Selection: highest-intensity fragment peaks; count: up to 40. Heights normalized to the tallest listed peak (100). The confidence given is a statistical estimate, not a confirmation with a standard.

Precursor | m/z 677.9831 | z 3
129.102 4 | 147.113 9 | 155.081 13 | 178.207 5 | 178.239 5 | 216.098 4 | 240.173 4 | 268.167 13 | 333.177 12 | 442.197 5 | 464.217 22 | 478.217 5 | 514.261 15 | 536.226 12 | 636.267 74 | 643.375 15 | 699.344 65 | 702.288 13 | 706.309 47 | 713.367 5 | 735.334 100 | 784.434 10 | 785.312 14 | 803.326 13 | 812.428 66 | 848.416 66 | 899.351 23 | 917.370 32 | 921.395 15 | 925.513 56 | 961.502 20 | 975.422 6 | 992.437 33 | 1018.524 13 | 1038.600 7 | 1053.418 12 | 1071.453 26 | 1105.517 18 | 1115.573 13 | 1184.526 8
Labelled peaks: 147.11 -> y1; 333.18 -> y3; 464.22 -> y4; 636.27 -> y6; 735.33 -> y7; 848.42 -> y8; 961.50 -> y9; 1018.52 -> y10; 1115.57 -> y11; 442.20 -> b4; 803.33 -> b7; 917.37 -> b8; 1184.53 -> b11; 129.10 -> y1-H2O; 785.31 -> b7-H2O; 899.35 -> b8-H2O; 155.08 -> int PG; 216.10 -> int TN; 268.17 -> int PGL
Leading candidate: NPETMETNPGLIVGDMGEK [0.98]
Formula: C84H138N22O32S2
Calculated mass: 2030.9289 Da
Precursor mass error: -0.7 ppm
Protein match: Acyl-coenzyme A oxidase (LOC113508797, A0A7E5X5H0)
Protein positions: 232-250
Neutral mass: 2030.927 Da
Stretches of unproven order: N1-T4, M5-T7, G14-D15, G17-E18

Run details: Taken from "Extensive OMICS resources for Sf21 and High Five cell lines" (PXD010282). The study covers Spodoptera frugiperda and Trichoplusia ni. Sample conditions: strain: High Five; material: cells; extract: tryptic peptides, high pH reversed-phase prefractionated; method: MaxQuant Andromeda peak list, HCD FTMS. Digest: trypsin. Fragments with a clear isotope pattern were recalculated as singly charged ions.